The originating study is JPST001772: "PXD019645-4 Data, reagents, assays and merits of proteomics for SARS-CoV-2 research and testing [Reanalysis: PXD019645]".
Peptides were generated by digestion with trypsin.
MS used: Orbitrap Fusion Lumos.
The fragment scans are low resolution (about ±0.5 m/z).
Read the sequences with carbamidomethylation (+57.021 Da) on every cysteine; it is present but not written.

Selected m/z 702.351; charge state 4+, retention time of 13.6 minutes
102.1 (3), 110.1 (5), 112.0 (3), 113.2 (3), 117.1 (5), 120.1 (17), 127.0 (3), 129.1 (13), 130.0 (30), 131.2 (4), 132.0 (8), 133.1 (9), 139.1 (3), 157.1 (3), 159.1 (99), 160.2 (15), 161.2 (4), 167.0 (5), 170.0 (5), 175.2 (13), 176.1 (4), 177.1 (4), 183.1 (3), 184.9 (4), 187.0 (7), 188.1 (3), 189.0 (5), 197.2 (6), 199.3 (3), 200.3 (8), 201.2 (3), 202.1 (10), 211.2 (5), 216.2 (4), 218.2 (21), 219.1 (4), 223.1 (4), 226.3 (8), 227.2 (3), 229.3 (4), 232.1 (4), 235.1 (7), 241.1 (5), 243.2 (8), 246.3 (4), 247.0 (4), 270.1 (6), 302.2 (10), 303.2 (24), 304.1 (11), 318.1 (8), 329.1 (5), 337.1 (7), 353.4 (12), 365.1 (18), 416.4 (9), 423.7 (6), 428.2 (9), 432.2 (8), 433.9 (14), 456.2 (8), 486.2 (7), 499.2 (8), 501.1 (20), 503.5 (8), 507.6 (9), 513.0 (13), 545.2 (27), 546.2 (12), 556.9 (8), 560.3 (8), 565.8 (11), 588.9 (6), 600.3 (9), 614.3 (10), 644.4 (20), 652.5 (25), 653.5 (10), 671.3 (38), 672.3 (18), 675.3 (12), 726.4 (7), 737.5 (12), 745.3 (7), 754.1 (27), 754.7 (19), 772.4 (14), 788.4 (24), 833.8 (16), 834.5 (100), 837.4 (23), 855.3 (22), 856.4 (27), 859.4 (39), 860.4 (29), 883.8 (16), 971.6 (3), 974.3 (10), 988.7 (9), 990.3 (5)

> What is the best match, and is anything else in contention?
KAEGDLGPSWVCGFSNLESQVLEKR
Conf.: confident

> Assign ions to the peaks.
159.1 imm. W; 859.4 y7; 671.3 b7; 545.2 y4; 754.1 y13^2; 303.2 y2; 837.4 b9-H2O; 855.3 b9; 501.1 b5; 644.4 y5; 672.3 b7 M+1; 120.1 imm. F; 833.8 y14^2; 772.4 y6; 175.2 y1; 546.2 y4 M+1; 974.3 b18^2; 614.3 b6; 428.2 b9^2; 432.2 y3; 329.1 b3; 183.1 b2-NH3; 157.1 y1-H2O

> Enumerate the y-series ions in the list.
y1, y2, y3, y4, y5, y6, y7, y13 and y14.

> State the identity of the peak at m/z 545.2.
m/z 545.2 = y4; the last 4 residues (LEKR), charge 1+.